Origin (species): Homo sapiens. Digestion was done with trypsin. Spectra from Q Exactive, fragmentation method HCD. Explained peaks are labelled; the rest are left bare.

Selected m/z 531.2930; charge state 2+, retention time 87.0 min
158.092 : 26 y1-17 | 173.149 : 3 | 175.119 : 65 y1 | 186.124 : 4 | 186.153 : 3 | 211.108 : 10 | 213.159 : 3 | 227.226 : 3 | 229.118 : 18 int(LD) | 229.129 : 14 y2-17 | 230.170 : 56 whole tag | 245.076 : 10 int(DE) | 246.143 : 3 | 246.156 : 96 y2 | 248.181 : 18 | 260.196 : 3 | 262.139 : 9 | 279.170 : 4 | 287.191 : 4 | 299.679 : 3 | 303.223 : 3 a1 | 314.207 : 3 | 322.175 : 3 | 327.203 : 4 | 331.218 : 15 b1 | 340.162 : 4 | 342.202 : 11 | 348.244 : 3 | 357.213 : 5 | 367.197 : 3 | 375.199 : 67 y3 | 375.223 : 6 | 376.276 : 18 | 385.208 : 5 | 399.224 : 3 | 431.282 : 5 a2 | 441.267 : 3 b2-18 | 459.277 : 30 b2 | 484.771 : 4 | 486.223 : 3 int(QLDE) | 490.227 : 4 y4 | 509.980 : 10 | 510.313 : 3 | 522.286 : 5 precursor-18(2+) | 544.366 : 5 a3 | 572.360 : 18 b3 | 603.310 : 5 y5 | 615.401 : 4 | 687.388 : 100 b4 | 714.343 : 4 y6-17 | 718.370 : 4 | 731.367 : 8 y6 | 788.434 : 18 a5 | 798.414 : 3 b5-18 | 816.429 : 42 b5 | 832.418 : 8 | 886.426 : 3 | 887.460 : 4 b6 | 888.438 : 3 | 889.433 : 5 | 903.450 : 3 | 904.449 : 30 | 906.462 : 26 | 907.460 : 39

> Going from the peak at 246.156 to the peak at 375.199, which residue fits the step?
A gap of 129.043 fits glutamate (E), residue mass 129.043.

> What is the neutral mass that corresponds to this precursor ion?
The neutral mass is 1060.571 Da, from (m/z − 1.00728) × 2.

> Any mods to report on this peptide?
Yes; a TMT 6/10/11-plex tag on the N-terminus.

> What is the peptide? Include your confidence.
[TMT6plex]-TQLDEAR [0.99]

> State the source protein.
E3 ubiquitin-protein ligase BRE1B (RNF40, O75150), residues 407 to 413.

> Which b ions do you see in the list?
b1, b2, b3, b4, b5 and b6.

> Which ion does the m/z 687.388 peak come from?
m/z 687.388 is labelled b4, which refers to the first 4 residues (TQLD), charge 1+.

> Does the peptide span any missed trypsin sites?
Count: 0.